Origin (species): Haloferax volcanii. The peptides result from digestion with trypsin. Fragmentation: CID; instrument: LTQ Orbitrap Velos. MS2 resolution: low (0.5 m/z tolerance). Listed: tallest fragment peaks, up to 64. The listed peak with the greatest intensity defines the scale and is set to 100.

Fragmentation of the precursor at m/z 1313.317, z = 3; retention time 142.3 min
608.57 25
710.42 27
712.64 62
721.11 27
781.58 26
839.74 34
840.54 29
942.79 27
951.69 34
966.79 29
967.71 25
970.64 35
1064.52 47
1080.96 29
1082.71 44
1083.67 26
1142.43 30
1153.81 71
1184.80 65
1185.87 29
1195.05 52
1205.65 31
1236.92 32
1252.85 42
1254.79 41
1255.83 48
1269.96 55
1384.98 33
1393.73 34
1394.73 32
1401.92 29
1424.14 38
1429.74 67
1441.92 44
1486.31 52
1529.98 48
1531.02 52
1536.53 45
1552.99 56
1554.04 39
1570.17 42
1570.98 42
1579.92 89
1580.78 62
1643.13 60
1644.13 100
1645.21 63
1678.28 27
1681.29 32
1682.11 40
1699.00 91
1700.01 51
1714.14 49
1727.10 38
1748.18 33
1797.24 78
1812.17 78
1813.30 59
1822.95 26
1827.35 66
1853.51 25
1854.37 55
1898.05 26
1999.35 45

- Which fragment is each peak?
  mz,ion
712.64,y6
942.79,y8
1184.80,y10
1255.83,y11
1441.92,y13
1570.17,y14
1699.00,y15
1812.17,y16
1644.13,y30²⁺
1195.05,y33³⁺
781.58,b8
1082.71,b11
1153.81,b12
1254.79,b13
1401.92,b14
1529.98,b16
1643.13,b17
1714.14,b18
1064.52,b21²⁺
1678.28,b32²⁺
951.69,b10-H2O
1083.67,b11+i
1185.87,y10+i
1531.02,b16+i
1570.98,y14+i
1700.01,y15+i
1813.30,y16+i

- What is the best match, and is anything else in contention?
  1) ALGDTGHESTIATFGAIALNWLEQEGANQMVEHVLSK: very high

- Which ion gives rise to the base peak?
  The ion at m/z 1644.13 is y30²⁺, corresponding to the last 30 residues (ESTIATFGAIALNWLEQEGANQMVEHVLSK), charge 2+.

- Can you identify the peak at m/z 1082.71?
  It is b11 at m/z 1082.71: the first 11 residues (ALGDTGHESTI), charge 1+.

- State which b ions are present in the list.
  b8, b11, b12, b13, b14, b16, b17, b18, b21 and b32.

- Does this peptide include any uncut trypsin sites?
  No missed sites.